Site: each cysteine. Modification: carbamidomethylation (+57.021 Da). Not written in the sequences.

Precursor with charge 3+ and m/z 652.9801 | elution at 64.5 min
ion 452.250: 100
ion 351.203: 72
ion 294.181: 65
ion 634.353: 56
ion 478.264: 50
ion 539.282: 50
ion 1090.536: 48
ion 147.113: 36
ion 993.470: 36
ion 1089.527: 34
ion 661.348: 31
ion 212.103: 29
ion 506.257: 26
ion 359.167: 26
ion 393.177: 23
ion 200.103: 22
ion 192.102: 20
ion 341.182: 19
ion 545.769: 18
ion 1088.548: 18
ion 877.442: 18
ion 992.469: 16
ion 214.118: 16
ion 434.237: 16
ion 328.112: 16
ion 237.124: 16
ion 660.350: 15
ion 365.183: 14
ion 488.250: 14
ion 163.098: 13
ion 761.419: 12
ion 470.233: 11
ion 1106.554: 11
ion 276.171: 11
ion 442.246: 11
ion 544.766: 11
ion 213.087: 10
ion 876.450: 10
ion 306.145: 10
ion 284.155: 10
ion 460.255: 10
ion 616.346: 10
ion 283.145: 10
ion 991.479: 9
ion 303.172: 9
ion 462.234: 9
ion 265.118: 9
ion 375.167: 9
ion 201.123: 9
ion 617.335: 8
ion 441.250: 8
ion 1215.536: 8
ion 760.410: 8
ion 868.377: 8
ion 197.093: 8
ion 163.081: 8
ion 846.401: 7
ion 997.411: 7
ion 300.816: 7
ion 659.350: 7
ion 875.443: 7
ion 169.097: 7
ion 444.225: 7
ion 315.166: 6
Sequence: YTPEKDILESCTNATSK [0.90]
Share of listed intensity explained: 9%; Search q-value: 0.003
Peak assignments: y1 147.113, b9 1089.527, a2 237.124, b2 265.118, y8 868.377, y9 997.411
Probably co-isolated: AQIFANSVDNAR, 2+, precursor 653.33. Ions: b2 200.103, b4 460.255, y8 846.401, y9 993.470, y10 1106.554

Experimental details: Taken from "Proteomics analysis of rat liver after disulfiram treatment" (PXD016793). The sample analysed here came from Rattus norvegicus. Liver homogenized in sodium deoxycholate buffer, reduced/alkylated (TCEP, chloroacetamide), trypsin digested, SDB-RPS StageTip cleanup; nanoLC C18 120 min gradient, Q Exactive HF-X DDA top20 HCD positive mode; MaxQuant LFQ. Sample conditions: strain: Sprague-Dawley; material: liver; treatment: none (standard diet alone); dose: 0 mg/kg body weight; medium: standard diet; time: 12 weeks. Cleaved with trypsin. Fragmentation = HCD.